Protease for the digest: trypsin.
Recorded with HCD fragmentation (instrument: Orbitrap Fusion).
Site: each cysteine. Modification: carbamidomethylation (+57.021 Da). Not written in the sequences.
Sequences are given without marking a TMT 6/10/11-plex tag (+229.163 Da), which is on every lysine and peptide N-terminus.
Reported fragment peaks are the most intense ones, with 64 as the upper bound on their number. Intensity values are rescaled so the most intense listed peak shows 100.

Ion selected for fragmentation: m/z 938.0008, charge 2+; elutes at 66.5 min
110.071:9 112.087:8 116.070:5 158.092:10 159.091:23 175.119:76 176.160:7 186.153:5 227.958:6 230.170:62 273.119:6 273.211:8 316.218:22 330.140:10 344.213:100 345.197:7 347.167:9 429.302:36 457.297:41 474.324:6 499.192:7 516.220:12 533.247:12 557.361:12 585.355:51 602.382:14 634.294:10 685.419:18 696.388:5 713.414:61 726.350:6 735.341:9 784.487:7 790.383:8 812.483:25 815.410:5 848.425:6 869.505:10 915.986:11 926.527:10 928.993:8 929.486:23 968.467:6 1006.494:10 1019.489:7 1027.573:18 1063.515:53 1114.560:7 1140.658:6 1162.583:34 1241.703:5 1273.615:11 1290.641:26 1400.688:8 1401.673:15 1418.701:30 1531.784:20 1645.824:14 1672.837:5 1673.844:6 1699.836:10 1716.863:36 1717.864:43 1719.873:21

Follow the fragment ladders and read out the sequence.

With m/z 938.0008 and charge 2+, the precursor has a neutral mass of 1873.987 Da.

Stepping through the y ions from the C-terminus, beginning from water plus a proton (19.018):
y1 175.119: +156.101 = R
y3 347.167: +172.048 = perhaps D + G (order unknown)
y4 533.247: +186.080 = W
y5 634.294: +101.047 = T
y6 735.341: +101.047 = T
y7 848.425: +113.084 = L/I
y9 1006.494: +158.069 = perhaps A + S, or G + T (order unknown)
y10 1063.515: +57.021 = G
y11 1162.583: +99.068 = V
y12 1290.641: +128.058 = Q
y13 1418.701: +128.060 = Q
y14 1531.784: +113.083 = L/I
Going from the last y ion to the whole peptide (MH+): 343.21 = N with the terminal +229.16

Take a proton (1.007) as the start and read the b series from the N-terminus:
b1 344.213: +343.206 = N with the terminal +229.16
b2 457.297: +113.084 = L/I
b3 585.355: +128.058 = Q
b4 713.414: +128.059 = Q
b5 812.483: +99.069 = V
b6 869.505: +57.022 = G
b7 926.527: +57.022 = G
b8 1027.573: +101.046 = T
b9 1140.658: +113.085 = L/I
b10 1241.703: +101.045 = T

These singly charged ions give only part of the sequence: NLQQVGGTLTTW[172.048 Da]R. Leu and Ile weigh the same, so both are written L.

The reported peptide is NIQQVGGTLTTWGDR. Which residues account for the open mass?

172.048: GD, 172.048 by calculation
Calculated mass 1873.985 Da; observed 1873.987 Da.

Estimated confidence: 99%
Peak annotations: 175.119 (y1) | 347.167 (y3) | 533.247 (y4) | 634.294 (y5) | 735.341 (y6) | 848.425 (y7) | 1006.494 (y9) | 1063.515 (y10) | 1162.583 (y11) | 1290.641 (y12) | 1418.701 (y13) | 1531.784 (y14) | 344.213 (b1) | 457.297 (b2) | 585.355 (b3) | 713.414 (b4) | 812.483 (b5) | 869.505 (b6) | 926.527 (b7) | 1027.573 (b8) | 1140.658 (b9) | 1241.703 (b10) | 158.092 (y1-NH3) | 273.119 (y2-NH3) | 330.140 (y3-NH3) | 516.220 (y4-NH3) | 1273.615 (y12-NH3) | 1400.688 (y13-H2O) | 1401.673 (y13-NH3) | 696.388 (b4-NH3) | 316.218 (a1) | 429.302 (a2) | 557.361 (a3) | 685.419 (a4) | 784.487 (a5) | 928.993 (precursor-H2O 2+) | 929.486 (precursor-NH3 2+) | 112.087 (immonium R-NH3) | 159.091 (immonium W) | 230.170 (whole tag)